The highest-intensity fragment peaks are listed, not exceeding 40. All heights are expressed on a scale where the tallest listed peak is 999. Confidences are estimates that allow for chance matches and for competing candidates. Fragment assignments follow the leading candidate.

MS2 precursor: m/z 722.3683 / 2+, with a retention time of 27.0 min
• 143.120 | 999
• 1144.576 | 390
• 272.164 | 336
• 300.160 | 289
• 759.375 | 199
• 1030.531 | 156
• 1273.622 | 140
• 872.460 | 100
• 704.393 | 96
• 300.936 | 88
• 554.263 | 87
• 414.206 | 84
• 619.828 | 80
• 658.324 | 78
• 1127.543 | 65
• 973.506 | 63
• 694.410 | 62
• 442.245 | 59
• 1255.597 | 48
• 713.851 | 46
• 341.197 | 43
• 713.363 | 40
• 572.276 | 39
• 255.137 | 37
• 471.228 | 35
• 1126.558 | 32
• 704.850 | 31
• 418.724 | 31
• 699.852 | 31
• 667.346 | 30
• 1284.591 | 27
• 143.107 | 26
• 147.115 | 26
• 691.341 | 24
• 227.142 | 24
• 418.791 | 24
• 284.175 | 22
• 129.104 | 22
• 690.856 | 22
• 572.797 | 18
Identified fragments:
147.115  y1
284.175  y2
341.197  y3
442.245  y4
658.324  y6
759.375  y7
872.460  y8
973.506  y9
1030.531  y10
1144.576  y11
572.797  y11++
1273.622  y12
300.160  b2
414.206  b3
471.228  b4
572.276  b5
129.104  y1-H2O
1126.558  y11-H2O
1127.543  y11-NH3
554.263  b5-H2O
667.346  b6-H2O
143.120  a1
272.164  a2
713.363  p-H2O++
713.851  p-NH3++
Top hit: [Carbamidomethyl]-IENGTITSETGHK
Match confidence: low, 60%
Other contenders: another sequence or form (low, 40%)
Observed mass: 1442.722 Da

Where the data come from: Peptides were produced with trypsin as the protease. Spectra were acquired by HCD fragmentation; the instrument was Q Exactive HF-X.